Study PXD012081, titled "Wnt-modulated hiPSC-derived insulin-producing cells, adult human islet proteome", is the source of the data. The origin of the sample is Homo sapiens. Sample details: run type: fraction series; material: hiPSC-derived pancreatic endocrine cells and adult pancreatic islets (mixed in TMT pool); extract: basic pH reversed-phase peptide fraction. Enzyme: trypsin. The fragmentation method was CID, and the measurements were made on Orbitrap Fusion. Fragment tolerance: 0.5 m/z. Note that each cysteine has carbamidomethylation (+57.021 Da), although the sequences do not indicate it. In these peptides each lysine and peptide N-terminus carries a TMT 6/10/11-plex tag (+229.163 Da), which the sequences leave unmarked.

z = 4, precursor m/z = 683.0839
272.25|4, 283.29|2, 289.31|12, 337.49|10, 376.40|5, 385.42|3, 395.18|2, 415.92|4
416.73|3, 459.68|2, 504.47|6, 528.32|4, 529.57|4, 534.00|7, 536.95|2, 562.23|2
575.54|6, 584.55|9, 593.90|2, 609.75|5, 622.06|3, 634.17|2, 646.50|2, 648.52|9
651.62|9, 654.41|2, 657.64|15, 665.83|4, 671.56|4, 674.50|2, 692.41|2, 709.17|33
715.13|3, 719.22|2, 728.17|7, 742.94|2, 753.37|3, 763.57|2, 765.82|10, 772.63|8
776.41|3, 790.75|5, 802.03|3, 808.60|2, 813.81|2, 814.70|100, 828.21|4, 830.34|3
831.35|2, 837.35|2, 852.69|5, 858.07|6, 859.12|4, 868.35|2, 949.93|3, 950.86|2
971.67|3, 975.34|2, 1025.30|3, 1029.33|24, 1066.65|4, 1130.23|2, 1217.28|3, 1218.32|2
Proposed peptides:
- SMNLRPEEDDIPWEDLRDNR, probability 99%
Modifications: only the fixed ones; Molecular formula: C112[13C]4H182N33[15N]O40S; Theoretical neutral mass: 2728.3078 Da; Precursor error: -0.5 ppm; Bond coverage: 8 of 19; Observed mass: 2728.306 Da
Peak annotations: y2 or a1 = 289.31; y5^2 = 337.49; b8^2 = 593.90; y10-H2O^2 = 648.52; b9^2 = 651.62; y10^2 = 657.64; b10^2 = 709.17; y11^2 = 715.13; b11^2 = 765.82; y12^2 = 772.63; b12^2 = 813.81; y15^2 = 949.93; b14^2 = 971.67; b15^2 = 1029.33